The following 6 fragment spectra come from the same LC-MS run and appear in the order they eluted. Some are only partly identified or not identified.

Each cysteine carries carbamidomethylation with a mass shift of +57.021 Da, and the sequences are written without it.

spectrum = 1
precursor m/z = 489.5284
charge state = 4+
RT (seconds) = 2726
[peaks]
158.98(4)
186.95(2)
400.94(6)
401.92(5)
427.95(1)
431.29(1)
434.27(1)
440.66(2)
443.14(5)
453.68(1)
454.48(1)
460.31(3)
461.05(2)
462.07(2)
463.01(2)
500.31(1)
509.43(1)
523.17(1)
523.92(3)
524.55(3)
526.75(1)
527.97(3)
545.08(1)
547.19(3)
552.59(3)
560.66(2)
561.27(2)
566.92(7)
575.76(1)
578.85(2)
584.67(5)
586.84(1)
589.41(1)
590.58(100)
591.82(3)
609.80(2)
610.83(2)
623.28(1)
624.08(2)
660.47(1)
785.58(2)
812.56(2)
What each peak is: no ion series assigned
Ranked matches: not identified
Observed mass: 1954.084 Da

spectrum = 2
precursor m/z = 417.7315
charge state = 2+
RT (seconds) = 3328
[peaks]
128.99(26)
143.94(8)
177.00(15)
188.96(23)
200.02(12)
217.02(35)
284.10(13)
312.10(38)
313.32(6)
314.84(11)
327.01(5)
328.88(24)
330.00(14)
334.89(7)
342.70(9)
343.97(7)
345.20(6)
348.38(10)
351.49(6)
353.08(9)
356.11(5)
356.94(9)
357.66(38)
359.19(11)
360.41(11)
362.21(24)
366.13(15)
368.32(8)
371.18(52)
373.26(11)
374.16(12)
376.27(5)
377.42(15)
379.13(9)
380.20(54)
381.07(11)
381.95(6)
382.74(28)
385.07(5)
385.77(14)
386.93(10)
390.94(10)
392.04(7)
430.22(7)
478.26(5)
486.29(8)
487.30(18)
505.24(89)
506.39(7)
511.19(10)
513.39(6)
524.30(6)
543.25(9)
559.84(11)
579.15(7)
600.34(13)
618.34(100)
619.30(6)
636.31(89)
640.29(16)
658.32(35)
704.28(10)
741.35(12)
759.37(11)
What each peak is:
177.00  y2
188.96  a2
217.02  b2
312.10  b3-H2O
360.41  y7 2+
380.20  b7 2+
430.22  a4
505.24  y5
506.39  y5 13C
600.34  y6-H2O
618.34  y6
619.30  y6 13C
640.29  b6-H2O
658.32  b6
741.35  b7-H2O
759.37  b7
Ranked matches:
* DTIKSLTG - 95%
Theoretical neutral mass: 833.4494 Da
Observed mass: 833.448 Da

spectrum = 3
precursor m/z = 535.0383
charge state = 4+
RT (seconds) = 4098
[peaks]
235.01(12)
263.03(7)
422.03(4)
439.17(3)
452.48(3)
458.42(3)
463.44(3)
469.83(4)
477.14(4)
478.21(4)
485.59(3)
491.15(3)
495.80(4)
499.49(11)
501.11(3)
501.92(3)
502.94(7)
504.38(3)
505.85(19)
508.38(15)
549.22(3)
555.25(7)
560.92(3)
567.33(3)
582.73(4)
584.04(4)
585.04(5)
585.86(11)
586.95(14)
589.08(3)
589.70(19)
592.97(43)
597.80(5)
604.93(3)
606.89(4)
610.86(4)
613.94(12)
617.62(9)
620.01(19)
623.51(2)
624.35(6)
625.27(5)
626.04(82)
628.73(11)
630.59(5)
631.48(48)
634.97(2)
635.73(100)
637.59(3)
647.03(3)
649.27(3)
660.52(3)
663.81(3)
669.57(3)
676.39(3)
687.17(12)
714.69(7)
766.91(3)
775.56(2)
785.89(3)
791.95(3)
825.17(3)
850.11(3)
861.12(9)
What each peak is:
235.01  a2
263.03  b2
439.17  y4
592.97  y15 3+
626.04  y16 3+
Ranked matches:
* DFVLNREPYRHATVLVAH - 85%
* something unlisted - 15%
Theoretical neutral mass: 2136.1229 Da
Observed mass: 2136.124 Da

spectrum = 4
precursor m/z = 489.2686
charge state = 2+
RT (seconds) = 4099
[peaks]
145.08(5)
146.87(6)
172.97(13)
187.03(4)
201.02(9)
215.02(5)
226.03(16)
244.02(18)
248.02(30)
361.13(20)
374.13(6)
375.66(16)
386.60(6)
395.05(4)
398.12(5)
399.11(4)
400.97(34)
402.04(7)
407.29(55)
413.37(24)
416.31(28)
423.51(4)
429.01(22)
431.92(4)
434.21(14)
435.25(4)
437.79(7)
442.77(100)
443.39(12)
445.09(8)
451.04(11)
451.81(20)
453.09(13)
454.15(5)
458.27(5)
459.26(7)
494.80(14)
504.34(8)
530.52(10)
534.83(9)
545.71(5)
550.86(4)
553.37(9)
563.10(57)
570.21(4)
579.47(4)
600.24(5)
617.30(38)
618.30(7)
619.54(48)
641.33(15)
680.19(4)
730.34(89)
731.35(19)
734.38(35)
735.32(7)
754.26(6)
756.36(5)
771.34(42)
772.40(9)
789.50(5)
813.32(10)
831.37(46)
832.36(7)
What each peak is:
146.87  y2
226.03  b2-H2O
244.02  b2
248.02  y3
361.13  y4
416.31  b7 2+
451.81  b8 2+
600.24  b5-NH3
617.30  b5
618.30  b5 13C
730.34  b6
731.35  b6 13C
734.38  y7
735.32  y7 13C
813.32  b7-H2O
831.37  b7
832.36  b7 13C
Ranked matches:
* DKPYLITAG - 95%
Theoretical neutral mass: 976.5229 Da
Observed mass: 976.523 Da

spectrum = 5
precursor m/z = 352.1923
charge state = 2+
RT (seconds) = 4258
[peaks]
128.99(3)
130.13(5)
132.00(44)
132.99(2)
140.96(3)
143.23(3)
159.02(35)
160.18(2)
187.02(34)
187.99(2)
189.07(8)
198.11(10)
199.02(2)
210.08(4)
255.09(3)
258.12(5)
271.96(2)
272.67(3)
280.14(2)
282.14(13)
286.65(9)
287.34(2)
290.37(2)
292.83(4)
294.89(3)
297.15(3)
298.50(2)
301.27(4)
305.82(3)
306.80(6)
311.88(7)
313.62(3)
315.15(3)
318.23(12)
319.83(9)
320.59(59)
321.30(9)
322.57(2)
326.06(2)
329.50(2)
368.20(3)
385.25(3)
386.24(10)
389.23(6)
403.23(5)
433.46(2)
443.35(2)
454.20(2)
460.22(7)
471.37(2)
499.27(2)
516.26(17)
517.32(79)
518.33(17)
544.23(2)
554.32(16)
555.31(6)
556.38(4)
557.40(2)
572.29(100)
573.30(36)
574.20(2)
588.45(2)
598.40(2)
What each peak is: no ion series assigned
Ranked matches: not identified
Observed mass: 702.370 Da

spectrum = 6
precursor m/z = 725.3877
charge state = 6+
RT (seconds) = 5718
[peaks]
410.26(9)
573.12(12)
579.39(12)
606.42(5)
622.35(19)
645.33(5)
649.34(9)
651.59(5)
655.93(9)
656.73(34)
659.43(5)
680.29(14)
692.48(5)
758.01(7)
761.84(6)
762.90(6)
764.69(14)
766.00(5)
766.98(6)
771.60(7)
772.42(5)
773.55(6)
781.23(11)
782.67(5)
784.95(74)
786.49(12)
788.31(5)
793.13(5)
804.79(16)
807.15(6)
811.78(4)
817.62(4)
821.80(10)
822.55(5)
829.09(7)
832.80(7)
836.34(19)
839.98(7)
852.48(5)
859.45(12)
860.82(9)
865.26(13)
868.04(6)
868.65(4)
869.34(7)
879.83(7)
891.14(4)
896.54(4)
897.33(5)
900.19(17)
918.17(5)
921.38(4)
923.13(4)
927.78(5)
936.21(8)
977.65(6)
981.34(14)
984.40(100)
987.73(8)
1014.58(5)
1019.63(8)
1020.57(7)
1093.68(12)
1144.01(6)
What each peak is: no ion series assigned
Ranked matches: unidentified
Observed mass: 4346.283 Da

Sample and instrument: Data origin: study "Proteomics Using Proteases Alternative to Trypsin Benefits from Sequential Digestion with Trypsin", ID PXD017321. Material from Schizosaccharomyces pombe OY26 was analysed. Sample details: strain: oy26; material: whole cell lysate; extract: in-gel digest with AspN. Digestion enzyme: Asp-N. MS instrument: LTQ Orbitrap Elite | fragmentation: CID. Expect fragment mass errors of up to 0.5 m/z.